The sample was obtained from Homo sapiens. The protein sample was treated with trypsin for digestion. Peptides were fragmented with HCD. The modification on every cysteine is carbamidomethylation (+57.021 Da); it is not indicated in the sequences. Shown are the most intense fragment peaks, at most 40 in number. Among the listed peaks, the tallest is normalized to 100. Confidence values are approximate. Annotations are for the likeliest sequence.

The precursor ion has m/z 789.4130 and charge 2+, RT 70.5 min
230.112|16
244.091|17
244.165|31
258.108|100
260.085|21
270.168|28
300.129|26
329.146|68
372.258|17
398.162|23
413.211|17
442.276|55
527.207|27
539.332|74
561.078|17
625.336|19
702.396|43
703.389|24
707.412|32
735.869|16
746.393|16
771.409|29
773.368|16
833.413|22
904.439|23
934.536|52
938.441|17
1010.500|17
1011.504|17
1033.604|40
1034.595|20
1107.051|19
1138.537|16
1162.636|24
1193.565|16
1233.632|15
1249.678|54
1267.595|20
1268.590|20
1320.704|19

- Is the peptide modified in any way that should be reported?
  Yes. To be listed: carbamylation on the N-terminus.

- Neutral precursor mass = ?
  Using (m/z − 1.00728) × 2, the mass is 1576.811 Da.

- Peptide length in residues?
  Length: 14 residues.

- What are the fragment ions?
  230.11 a2, 244.17 y2, 258.11 b2, 329.15 b3, 372.26 y3, 398.16 b4-H2O, 527.21 b5-H2O, 625.34 y11++, 707.41 y6, 934.54 y8, 1033.60 y9, 1162.64 y10, 1249.68 y11, 1320.70 y12

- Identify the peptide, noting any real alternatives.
  [Carbamyl]-DVASEVNLTAYKPK
Estimated confidence: very strong